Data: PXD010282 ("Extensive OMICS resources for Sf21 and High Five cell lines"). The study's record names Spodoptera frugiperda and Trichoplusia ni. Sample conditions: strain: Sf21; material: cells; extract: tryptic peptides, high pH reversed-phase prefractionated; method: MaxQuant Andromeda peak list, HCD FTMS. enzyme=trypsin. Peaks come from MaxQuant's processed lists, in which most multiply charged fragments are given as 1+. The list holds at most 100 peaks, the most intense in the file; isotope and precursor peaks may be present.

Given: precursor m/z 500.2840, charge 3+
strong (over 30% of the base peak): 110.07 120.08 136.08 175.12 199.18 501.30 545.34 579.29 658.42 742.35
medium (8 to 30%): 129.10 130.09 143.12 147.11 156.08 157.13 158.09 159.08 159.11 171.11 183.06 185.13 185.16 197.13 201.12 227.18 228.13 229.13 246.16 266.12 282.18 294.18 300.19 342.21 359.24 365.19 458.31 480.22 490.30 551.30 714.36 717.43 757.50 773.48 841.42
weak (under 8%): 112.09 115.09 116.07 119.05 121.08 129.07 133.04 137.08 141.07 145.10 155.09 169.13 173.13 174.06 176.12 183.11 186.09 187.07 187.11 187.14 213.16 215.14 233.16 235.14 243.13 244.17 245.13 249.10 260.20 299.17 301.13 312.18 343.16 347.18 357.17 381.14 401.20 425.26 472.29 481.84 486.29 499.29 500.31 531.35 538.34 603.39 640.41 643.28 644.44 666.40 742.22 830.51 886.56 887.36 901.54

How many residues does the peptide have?
Length: 13 residues.

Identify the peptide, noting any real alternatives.
#1 HQVDVYVLSVLAR, 0.99

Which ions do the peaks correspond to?
imm(H) = 110.07; imm(R-NH3) = 112.09; imm(Y) = 136.08; imm(Y) M+1 = 137.08; int. LA-CO = 157.13; y(1)-NH3 = 158.09; int. SV-CO = 159.11; int. LS-CO = 173.13; y(1) = 175.12; y(1) M+1 = 176.12; int. LS-H2O = 183.11; int. LA = 185.13; int. VL-CO = 185.16; int. SV = 187.11; int. LS = 201.12; int. VL = 213.16; int. QV = 228.13; y(2)-NH3 = 229.13; y(2) = 246.16; b(2)-NH3 = 249.10; b(2) = 266.12; int. VLS-H2O = 282.18; int. VLS = 300.19; y(3)-NH3 = 342.21; int. QVD = 343.16; b(3)-H2O = 347.18; y(3) = 359.24; b(3) = 365.19; y(4) = 458.31; b(4) = 480.22; y(5) = 545.34; a(5) = 551.30; b(5) = 579.29; y(6)-H2O = 640.41; y(6) = 658.42; a(6) = 714.36; b(6) = 742.35; y(7) = 757.50; b(7) = 841.42

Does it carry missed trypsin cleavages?
No, none.

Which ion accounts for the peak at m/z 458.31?
The m/z 458.31 peak is y(4), meaning the last 4 residues (VLAR), charge 1+.

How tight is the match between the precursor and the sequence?
The mass error is -0.1 ppm, as the calculated m/z is 500.2841.

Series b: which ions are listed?
b2, b3, b4, b5, b6 and b7.